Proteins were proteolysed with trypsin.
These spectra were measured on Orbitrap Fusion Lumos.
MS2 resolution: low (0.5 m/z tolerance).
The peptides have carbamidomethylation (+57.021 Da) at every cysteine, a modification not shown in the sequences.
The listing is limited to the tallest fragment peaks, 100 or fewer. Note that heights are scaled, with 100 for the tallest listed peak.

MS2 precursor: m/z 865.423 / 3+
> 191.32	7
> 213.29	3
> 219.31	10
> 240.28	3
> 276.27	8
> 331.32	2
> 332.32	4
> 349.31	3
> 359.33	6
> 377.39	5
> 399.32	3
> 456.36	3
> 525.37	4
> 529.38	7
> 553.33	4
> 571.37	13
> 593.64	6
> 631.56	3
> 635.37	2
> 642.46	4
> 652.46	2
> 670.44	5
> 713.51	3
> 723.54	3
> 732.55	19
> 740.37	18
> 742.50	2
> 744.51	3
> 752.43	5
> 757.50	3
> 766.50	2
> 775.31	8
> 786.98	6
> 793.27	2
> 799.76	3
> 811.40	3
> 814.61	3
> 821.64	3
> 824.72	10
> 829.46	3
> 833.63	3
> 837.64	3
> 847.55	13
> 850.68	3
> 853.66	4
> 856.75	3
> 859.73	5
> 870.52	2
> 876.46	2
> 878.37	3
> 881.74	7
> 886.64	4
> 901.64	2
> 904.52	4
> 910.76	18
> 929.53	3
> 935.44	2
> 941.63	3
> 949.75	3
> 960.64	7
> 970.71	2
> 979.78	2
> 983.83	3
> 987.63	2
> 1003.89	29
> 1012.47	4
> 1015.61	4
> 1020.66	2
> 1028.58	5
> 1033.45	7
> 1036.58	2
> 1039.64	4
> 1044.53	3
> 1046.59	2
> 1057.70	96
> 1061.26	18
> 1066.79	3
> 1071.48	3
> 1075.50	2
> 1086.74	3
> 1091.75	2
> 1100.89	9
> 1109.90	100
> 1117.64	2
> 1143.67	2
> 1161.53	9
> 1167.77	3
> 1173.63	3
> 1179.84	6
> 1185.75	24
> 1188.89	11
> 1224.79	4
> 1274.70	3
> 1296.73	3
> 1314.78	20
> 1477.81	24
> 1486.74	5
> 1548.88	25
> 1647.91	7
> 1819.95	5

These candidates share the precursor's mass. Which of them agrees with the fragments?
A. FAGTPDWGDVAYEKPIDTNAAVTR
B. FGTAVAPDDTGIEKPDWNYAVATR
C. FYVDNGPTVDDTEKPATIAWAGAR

Selected: A, FAGTPDWGDVAYEKPIDTNAAVTR.

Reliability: very high, 99%
Peak assignments:
y6: 631.56
y7: 732.55
y8: 847.55
y9: 960.64
y10: 1057.70
y10++: 529.38
y11: 1185.75
y12: 1314.78
y13: 1477.81
y14: 1548.88
y15: 1647.91
y15++: 824.72
y17: 1819.95
y17++: 910.76
y18++: 1003.89
y19++: 1061.26
y20++: 1109.90
y20+++: 740.37
y22++: 1188.89
b2: 219.31
b4: 377.39
b10: 1046.59
b11: 1117.64
y11-H2O: 1167.77
b4-H2O: 359.33
b5-H2O: 456.36
b6-H2O: 571.37
b7-H2O: 757.50
b9-H2O: 929.53
b10-H2O: 1028.58
a4: 349.31